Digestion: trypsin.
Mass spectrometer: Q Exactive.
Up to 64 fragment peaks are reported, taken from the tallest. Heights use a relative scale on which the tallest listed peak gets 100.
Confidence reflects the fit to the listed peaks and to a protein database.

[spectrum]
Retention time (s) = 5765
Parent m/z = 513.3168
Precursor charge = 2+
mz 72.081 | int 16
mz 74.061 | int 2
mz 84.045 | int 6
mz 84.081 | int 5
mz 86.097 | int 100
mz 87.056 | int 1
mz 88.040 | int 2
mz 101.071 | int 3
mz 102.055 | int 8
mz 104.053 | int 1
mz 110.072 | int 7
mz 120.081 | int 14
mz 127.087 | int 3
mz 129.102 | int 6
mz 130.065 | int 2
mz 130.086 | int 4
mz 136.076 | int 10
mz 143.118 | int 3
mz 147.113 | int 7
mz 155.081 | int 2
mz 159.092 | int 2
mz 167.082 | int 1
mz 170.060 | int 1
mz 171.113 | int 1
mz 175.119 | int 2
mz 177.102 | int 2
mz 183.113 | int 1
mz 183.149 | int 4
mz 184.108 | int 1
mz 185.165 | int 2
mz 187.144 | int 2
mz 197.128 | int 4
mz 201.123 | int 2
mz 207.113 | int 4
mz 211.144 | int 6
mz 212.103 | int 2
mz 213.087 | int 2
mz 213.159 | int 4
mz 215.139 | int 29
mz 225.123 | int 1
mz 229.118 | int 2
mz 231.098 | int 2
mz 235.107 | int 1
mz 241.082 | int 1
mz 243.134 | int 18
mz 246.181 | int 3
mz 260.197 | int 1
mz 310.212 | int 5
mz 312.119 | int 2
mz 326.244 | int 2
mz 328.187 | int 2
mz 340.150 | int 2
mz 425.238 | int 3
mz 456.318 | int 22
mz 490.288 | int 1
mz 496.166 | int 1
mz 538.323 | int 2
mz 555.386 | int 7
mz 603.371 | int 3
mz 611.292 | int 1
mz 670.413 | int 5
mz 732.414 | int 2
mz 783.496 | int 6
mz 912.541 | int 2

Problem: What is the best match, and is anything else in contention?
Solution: IELDVPLVK
Conf.: 99%

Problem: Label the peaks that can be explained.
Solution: imm(V) = 72.081, imm(E-H2O) = 84.045, imm(K-NH3) = 84.081, imm(L/I) = 86.097, imm(D) = 88.040, imm(E) = 102.055, y1-H2O = 129.102, y1-NH3 = 130.086, y1 = 147.113, internal PL-CO = 183.149, internal LV-CO = 185.165, internal VP = 197.128, internal LD-CO = 201.123, internal PL = 211.144, internal LV = 213.159, a2 = 215.139, b2-H2O = 225.123, internal LD = 229.118, b2 = 243.134, y2 = 246.181, internal VPL = 310.212, internal LDV = 328.187, internal LDVP = 425.238, y4 = 456.318, y5 = 555.386, y6 = 670.413, y7 = 783.496, y8 = 912.541

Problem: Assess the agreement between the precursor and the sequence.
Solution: The deviation from the calculated m/z of 513.3157 is +2.1 ppm.

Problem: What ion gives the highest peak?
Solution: The peak at m/z 86.097 is the ion imm(L/I), which here means the immonium ion of leucine or isoleucine.

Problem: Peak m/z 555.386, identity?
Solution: Peak m/z 555.386 -> y5: the last 5 residues (VPLVK), charge 1+.

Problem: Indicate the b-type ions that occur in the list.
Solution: b2.